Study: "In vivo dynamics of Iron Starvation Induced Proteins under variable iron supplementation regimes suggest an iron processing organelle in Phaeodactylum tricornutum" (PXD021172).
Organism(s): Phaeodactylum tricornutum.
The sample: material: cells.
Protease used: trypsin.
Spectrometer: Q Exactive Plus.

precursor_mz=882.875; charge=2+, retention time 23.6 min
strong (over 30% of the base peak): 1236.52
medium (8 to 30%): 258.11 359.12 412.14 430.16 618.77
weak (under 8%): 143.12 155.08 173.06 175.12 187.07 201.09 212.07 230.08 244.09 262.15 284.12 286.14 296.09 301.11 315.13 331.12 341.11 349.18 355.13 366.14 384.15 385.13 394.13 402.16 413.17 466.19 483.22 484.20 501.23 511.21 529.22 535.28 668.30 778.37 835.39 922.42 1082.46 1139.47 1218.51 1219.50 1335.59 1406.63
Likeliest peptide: DGGEAVPGC[Carbamidomethyl]SGGE[Carbamidomethyl]SVSSR (confidence 75%); or other (confidence 25%)
Annotation: PG internal (155.08); b2 (173.06); y1 (175.12); GE internal (187.07); EA internal (201.09); b3-H2O (212.07); b3 (230.08); GE[Carbamidomethyl] internal (244.09); GEA internal (258.11); y2 (262.15); GGE[Carbamidomethyl] internal (301.11); a4 (331.12); b4-H2O (341.11); y3 (349.18); b4 (359.12); a5 (402.16); b5-H2O (412.14); b5 (430.16); a6 (501.23); b6-H2O (511.21); b6 (529.22); y5 (535.28); y12²⁺ (618.77); y13²⁺ (668.30); y7 (778.37); y8 (835.39); y9 (922.42); y10 (1082.46); y11 (1139.47); y12-H2O (1218.51); y12-NH3 (1219.50); y12 (1236.52); y13 (1335.59); y14 (1406.63)